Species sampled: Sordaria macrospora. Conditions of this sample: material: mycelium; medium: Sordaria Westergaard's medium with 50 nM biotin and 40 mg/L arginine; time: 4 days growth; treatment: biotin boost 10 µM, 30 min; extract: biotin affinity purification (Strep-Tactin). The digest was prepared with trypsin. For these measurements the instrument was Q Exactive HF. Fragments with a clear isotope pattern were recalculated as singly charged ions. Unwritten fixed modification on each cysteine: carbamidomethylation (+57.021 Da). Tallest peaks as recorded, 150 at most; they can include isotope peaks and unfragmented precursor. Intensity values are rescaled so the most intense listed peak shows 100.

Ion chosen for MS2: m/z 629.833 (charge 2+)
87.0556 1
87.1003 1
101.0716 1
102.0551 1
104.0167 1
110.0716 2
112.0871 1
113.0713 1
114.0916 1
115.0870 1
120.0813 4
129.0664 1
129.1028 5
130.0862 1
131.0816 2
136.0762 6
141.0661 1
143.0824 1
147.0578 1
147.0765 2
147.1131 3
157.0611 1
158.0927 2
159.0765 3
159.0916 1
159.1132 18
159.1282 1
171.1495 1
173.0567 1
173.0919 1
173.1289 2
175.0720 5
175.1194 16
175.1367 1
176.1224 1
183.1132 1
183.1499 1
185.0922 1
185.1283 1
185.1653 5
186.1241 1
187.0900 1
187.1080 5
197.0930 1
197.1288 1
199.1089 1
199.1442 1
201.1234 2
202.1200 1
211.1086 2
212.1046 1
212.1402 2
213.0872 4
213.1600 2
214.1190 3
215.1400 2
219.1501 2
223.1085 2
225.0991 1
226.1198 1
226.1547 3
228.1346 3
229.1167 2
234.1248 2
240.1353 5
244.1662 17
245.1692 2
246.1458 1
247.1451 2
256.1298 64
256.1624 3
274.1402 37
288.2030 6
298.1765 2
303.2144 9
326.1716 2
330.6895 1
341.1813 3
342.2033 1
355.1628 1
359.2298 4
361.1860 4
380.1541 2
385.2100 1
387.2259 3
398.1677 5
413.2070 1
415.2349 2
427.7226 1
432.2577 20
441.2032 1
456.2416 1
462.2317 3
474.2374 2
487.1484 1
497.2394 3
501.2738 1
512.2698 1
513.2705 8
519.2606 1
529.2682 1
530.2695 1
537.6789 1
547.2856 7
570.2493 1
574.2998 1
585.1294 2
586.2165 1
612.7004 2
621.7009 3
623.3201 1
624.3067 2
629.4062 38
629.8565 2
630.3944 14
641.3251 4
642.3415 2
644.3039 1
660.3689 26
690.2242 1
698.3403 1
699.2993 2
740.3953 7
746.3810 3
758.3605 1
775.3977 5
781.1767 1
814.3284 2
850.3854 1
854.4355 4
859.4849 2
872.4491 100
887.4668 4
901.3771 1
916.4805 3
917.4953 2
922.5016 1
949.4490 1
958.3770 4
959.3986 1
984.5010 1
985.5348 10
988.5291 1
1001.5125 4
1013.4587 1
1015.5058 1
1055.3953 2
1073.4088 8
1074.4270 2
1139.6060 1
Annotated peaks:
175.1194	y1
303.2144	y2
432.2577	y3
547.2856	y4
660.3689	y5
330.6895	y5²⁺
775.3977	y6
872.4491	y7
985.5348	y8
175.0720	b2
274.1402	b3
387.2259	b4
158.0927	y1-NH3
415.2349	y3-NH3
854.4355	y7-H2O
427.7226	y7-H2O²⁺
157.0611	b2-H2O
256.1298	b3-H2O
147.0765	a2
246.1458	a3
359.2298	a4
159.1132	int. SV-CO
185.0922	int. PD-CO
185.1653	int. VI-CO
187.1080	int. SV
201.1234	int. DL-CO
213.0872	int. PD
213.1600	int. VI
229.1167	int. DL
326.1716	int. IPD
698.3403	int. PDLN[Deamidated]EK
102.0551	imm E
112.0871	imm R-NH3
176.1224	y1 iso1
Peptide: SSVIPDLN[Deamidated]EKR [very strong, 99%]
Mods: deamidation on N8; Formula: C53H91N15O20; Calculated mass: 1257.6565 Da; Matched intensity: 57%; Source protein: Biotin carboxylase (SMACR_09567, A0A8S8ZG96); Protein's organism: Sordaria macrospora; Order taken from the database: none